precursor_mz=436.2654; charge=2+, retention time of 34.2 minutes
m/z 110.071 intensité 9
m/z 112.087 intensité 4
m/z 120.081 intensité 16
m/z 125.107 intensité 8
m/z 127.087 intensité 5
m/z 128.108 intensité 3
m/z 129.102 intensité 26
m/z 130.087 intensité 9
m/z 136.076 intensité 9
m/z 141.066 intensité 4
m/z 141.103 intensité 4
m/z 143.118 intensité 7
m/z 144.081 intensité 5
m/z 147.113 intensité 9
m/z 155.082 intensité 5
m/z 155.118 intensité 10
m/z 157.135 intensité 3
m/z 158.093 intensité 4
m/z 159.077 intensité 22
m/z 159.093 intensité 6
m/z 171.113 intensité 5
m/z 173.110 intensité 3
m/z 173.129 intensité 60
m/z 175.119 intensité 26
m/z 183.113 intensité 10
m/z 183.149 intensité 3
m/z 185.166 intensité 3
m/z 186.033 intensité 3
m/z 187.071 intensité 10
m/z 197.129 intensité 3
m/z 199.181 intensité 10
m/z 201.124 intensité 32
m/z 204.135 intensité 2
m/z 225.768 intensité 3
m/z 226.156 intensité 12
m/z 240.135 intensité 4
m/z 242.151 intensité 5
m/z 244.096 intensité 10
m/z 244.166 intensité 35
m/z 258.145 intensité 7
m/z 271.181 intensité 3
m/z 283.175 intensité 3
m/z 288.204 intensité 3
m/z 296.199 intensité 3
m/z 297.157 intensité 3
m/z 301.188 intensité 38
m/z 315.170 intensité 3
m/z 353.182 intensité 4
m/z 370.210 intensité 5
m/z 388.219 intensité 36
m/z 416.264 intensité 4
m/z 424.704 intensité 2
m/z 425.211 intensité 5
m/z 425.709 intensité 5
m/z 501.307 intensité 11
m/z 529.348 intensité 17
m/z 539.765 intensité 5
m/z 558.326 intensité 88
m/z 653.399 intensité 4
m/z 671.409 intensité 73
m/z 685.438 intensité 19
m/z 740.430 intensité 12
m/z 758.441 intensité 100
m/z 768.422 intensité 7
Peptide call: LSLGLSGPK
Estimated probability: 0.99
PTMs: none
Formula: C39H70N10O12
Explained intensity: 70%
Bond coverage: 8 of 8
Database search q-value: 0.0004
Protein's organism: Triticum aestivum
Precursor neutral mass: 870.516 Da
What each peak is:
mz,ion
758.441,y(8)
558.326,y(6)
671.409,y(7)
173.129,a(2)
301.188,y(3)
388.219,y(4)
244.166,y(2)
201.124,b(2)
129.102,y(1)-H2O
740.430,y(8)-H2O
226.156,y(2)-H2O
501.307,y(5)
183.113,b(2)-H2O
147.113,y(1)
130.087,y(1)-NH3
258.145,internal SLG
143.118,internal LG-CO
127.087,internal GP-CO
370.210,y(4)-H2O
155.082,internal GP
171.113,internal LG
242.151,y(5)-H2O++
240.135,internal SLG-H2O
653.399,y(7)-H2O
283.175,y(3)-H2O
296.199,b(3)-H2O

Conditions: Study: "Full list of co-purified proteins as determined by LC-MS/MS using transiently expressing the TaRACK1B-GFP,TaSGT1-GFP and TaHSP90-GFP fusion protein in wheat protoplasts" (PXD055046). The analysed material came from Triticum aestivum. The sample: material: protoplasts; genotype: transient expression of TaSGT1-GFP; treatment: bait TaSGT1-GFP; time: 16 h after transfection; extract: immunoprecipitation eluate. The peptides result from digestion with trypsin. Ion dissociation was performed by HCD.